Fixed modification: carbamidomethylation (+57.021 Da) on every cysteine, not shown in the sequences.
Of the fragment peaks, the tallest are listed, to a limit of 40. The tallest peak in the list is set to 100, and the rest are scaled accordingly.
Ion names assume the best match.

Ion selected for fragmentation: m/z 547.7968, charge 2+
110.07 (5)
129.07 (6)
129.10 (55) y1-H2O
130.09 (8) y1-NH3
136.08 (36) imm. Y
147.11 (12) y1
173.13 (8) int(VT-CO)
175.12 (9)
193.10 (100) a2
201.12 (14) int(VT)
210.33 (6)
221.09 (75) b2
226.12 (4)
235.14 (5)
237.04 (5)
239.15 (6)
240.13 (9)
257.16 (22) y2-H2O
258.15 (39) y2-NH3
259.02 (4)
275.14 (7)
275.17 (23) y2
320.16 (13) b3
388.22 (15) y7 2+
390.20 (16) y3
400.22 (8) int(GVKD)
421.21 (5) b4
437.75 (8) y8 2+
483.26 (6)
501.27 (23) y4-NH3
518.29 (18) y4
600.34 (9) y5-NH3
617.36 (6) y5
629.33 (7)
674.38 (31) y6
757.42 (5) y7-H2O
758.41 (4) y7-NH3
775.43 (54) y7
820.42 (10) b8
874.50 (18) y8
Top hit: GYVTGVKDQK (prob. 99%)
Mass error: +2.1 ppm | Intensity explained: 89% | Bonds covered: 8 of 9 | Precursor neutral mass: 1093.579 Da | Stretches of unproven order: G1-Y2

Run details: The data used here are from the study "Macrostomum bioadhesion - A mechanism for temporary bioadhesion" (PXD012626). Origin (species): Macrostomum lignano. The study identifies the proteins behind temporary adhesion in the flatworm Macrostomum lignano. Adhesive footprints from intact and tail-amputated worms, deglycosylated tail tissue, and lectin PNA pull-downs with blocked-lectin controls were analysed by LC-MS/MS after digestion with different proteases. Digestion of the proteins employed trypsin. The mass spectrometer used was Q Exactive, with HCD as the fragmentation method.